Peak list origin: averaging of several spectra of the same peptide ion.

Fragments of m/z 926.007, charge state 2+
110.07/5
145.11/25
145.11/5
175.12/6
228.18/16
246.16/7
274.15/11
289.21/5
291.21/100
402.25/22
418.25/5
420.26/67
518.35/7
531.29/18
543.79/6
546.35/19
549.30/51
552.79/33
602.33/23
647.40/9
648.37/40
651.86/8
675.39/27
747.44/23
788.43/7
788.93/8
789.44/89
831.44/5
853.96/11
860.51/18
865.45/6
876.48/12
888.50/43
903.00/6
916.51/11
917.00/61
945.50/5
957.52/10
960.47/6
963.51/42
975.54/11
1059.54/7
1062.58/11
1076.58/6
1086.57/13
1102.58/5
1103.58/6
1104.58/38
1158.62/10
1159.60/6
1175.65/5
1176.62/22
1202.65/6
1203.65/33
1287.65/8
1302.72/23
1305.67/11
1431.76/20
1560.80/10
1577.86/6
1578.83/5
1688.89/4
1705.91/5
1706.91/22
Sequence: (itraq4)-EK(itraq4)ENVSEVVEEK(itraq4)
ID confidence: very strong
Runners-up: n/a
Mods: an iTRAQ 4-plex tag on the N-terminus, an iTRAQ 4-plex tag on K2 and an iTRAQ 4-plex tag on K12; Formula: C71[13C]9H135N18[15N]3O28; Calculated mass: 1849.9998 Da; Bond coverage: 11 of 11
Fragment ions: y1 (291.21) | y2 (420.26) | y3 (549.30) | y4 (648.37) | y5 (747.44) | y6 (876.48) | y7 (963.51) | y8 (1062.58) | y9 (1176.62) | y10 (1305.67) | y11 (1577.86) | b1 (274.15) | b2 (546.35) | b3 (675.39) | b4 (789.44) | b5 (888.50) | b6 (975.54) | b7 (1104.58) | b7^2+ (552.79) | b8 (1203.65) | b8^2+ (602.33) | b9 (1302.72) | b9^2+ (651.86) | b10 (1431.76) | b11 (1560.80) | y2-18 (402.25) | y3-18 (531.29) | y7-18 (945.50) | y9-18 (1158.62) | y9-17 (1159.60) | y10-18 (1287.65) | b6-18 (957.52) | b7-18 (1086.57) | b7-18^2+ (543.79) | a1 (246.16) | a2 (518.35) | a3 (647.40) | a5 (860.51) | a7 (1076.58) | a8 (1175.65) | p-18^2+ (917.00) | tag ion (145.11)

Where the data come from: Organism(s): Plasmodium falciparum. Method used for fragmentation: HCD.